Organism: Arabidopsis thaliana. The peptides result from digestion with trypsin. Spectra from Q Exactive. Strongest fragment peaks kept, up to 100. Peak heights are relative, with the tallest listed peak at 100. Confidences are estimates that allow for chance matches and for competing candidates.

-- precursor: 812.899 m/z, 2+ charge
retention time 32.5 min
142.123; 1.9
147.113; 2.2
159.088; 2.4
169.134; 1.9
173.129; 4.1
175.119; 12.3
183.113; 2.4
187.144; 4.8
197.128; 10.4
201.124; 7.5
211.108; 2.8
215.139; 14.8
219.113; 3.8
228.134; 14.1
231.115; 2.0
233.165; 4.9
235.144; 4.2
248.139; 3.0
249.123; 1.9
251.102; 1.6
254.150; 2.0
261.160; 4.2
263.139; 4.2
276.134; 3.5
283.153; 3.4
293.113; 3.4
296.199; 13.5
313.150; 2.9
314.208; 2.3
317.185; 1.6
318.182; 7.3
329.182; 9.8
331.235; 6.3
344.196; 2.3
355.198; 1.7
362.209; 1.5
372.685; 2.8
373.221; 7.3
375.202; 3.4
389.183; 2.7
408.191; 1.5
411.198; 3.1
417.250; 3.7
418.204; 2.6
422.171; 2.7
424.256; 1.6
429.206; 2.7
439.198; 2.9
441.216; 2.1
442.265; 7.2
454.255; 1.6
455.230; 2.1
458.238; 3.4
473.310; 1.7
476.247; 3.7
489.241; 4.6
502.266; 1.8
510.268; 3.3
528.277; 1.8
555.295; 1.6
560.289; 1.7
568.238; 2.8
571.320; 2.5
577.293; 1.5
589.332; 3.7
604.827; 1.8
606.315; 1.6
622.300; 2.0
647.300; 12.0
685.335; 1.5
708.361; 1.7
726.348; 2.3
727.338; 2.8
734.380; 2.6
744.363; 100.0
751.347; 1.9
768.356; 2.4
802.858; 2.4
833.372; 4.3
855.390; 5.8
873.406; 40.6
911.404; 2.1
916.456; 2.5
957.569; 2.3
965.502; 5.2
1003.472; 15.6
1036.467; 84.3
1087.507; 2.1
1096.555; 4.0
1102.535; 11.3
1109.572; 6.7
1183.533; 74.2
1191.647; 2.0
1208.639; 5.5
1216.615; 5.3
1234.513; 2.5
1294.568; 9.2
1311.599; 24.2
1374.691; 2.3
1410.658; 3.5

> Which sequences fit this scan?
1. LTVQFYEPSAAQDR	99%

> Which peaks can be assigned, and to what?
744.363 → y(7)
1036.467 → y(9)
1183.533 → y(10)
873.406 → y(8)
1311.599 → y(11)
215.139 → b(2)
228.134 → int. VQ
296.199 → b(3)-H2O
175.119 → y(1)
197.128 → b(2)-H2O
329.182 → int. TVQ
1294.568 → y(11)-NH3
201.124 → int. TV
442.265 → b(4)
855.390 → y(8)-H2O
187.144 → a(2)
489.241 → y(4)
173.129 → int. TV-CO
476.247 → int. TVQF
589.332 → b(5)
276.134 → int. QF
1410.658 → y(12)
375.202 → int. VQF
293.113 → int. YE
248.139 → int. QF-CO
439.198 → int. QFY
727.338 → y(7)-NH3
372.685 → y(7)++
568.238 → int. QFYE
734.380 → b(6)-H2O
418.204 → y(3)
571.320 → b(5)-H2O
183.113 → int. TV-H2O
726.348 → y(7)-H2O
314.208 → b(3)
424.256 → b(4)-H2O

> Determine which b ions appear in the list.
b2, b3, b4 and b5.

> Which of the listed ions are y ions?
y1, y3, y4, y7, y8, y9, y10, y11 and y12.